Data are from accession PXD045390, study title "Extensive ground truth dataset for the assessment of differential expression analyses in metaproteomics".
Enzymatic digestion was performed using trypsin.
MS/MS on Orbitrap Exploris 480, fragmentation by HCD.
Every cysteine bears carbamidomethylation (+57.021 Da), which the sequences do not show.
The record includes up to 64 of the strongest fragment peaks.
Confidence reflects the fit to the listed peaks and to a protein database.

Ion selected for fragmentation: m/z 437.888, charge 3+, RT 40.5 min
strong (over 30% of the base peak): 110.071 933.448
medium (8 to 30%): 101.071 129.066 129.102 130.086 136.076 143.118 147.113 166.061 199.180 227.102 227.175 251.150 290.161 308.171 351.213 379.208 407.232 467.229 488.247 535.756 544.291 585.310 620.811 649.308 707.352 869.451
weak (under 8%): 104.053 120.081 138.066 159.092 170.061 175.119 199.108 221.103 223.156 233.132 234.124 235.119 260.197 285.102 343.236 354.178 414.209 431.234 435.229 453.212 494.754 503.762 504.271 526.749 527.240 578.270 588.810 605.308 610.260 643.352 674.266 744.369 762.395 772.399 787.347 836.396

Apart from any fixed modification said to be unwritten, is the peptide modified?
Yes, the following: oxidation on M9.

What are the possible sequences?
{"AGIHPEYHM(ox)IK": 0.99}

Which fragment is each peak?
101.071,a2
104.053,imm. M
110.071,imm. H
129.066,b2
129.102,y1-18
130.086,y1-17
136.076,imm. Y
147.113,y1
199.108,internal PE-28
223.156,internal IH-28
227.102,internal PE
235.119,internal HP
251.150,internal IH
260.197,y2
285.102,internal HM(ox)
308.171,internal GIH
343.236,y3-64
351.213,a4
354.178,y5(2+)
379.208,b4
407.232,y3
414.209,y10(3+)
435.229,y7-64(2+)
453.212,b8(2+)
467.229,y7(2+)
503.762,y8-64(2+)
526.749,y8-18(2+)
527.240,y8-17(2+)
535.756,y8(2+)
544.291,y4
588.810,y10-64(2+)
605.308,b6
620.811,y10(2+)
643.352,y5-64
707.352,y5
772.399,y6-64
787.347,internal PEYHM(ox)I
836.396,y6
869.451,y7-64
933.448,y7